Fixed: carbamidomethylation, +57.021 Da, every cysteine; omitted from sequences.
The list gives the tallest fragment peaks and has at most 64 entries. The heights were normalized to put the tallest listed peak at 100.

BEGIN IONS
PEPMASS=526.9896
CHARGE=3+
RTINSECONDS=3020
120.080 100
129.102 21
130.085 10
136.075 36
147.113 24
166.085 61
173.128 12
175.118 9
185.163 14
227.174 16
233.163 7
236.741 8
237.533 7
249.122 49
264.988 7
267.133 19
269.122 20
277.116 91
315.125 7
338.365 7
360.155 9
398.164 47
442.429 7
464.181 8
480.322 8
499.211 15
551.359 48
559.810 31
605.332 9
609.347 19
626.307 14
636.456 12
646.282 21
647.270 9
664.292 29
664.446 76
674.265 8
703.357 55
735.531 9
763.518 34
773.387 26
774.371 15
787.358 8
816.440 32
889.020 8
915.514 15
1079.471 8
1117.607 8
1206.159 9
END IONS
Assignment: RIPLAIVIGEQELK
Confidence in the match: 0.90
Alternatives: none found
Modified residues: none; Theoretical neutral mass: 1577.9505 Da; Error: -2.2 ppm; Intensity explained: 30%; From protein: Histidine--tRNA ligase (hars-1, P34183); Residues: 475-488; Organism: Caenorhabditis elegans; Precursor neutral mass: 1577.947 Da
What each peak is: {"664.446": "b6", "703.357": "y6", "551.359": "b5", "763.518": "b7", "816.440": "y7", "147.113": "y1", "129.102": "y1-H2O", "915.514": "y8", "130.085": "y1-NH3", "175.118": "b3-H2O^2", "480.322": "b4", "315.125": "int GEQ"}

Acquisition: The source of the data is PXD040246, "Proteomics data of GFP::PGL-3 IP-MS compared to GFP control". Sample species: Caenorhabditis elegans. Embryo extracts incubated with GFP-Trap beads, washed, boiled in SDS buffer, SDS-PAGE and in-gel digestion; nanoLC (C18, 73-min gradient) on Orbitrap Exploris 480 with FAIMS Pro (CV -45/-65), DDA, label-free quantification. The sample: material: embryos; treatment: heat stress (26 °C); extract: GFP-Trap immunoprecipitation. Proteolysis: trypsin. Acquisition details: instrument Orbitrap Exploris 480, fragmentation HCD.